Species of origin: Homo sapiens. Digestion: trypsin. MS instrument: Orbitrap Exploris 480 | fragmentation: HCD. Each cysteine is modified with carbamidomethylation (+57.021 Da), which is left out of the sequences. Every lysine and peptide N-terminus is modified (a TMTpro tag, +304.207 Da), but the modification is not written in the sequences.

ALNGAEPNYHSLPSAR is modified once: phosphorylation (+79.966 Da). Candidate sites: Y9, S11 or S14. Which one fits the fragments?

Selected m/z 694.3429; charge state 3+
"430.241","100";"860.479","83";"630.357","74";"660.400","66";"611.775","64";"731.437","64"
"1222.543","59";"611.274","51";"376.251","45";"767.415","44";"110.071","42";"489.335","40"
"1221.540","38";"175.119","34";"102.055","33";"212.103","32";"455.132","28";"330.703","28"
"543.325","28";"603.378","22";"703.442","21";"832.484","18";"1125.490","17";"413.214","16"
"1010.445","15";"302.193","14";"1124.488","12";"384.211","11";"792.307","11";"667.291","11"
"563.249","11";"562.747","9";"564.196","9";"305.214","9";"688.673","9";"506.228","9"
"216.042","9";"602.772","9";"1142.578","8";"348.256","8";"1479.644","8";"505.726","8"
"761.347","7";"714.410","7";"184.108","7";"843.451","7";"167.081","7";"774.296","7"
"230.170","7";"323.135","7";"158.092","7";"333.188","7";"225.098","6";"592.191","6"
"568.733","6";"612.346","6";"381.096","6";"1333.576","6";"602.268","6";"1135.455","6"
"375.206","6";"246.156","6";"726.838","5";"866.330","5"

So it is Y9: ALNGAEPNY(ph)HSLPSAR. ion(s): y7(2+) at 384.211, y6 at 630.357 and y7 at 767.415 | fits: Y9 | does not fit: S11. The ions y4 at 430.241, y6 at 630.357 and y7 at 767.415 fit Y9 and not S14.

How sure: high, 99%
Fragment annotation:
175.119  y1
246.156  y2
333.188  y3
430.241  y4
543.325  y5
630.357  y6
767.415  y7
384.211  y7(2+)
1010.445  y8
505.726  y8(2+)
1124.488  y9
562.747  y9(2+)
1221.540  y10
611.274  y10(2+)
376.251  b1
489.335  b2
603.378  b3
660.400  b4
731.437  b5
860.479  b6
158.092  y1-NH3
413.214  y4-NH3
612.346  y6-H2O
375.206  y7-H2O(2+)
602.268  y10-H2O(2+)
714.410  b5-NH3
843.451  b6-NH3
348.256  a1
703.442  a5
832.484  a6
688.673  prec-NH3(3+)
184.108  internal PN-CO
212.103  internal PN
225.098  internal HS
381.096  internal Y(ph)H
455.132  internal PNY(ph)
592.191  internal PNY(ph)H
792.307  internal PNY(ph)HSL
102.055  imm. E
110.071  imm. H
216.042  imm. Y(ph)
305.214  tag ion
506.228  y8(2+) iso1
563.249  y9(2+) iso1
611.775  y10(2+) iso1
1125.490  y9 iso1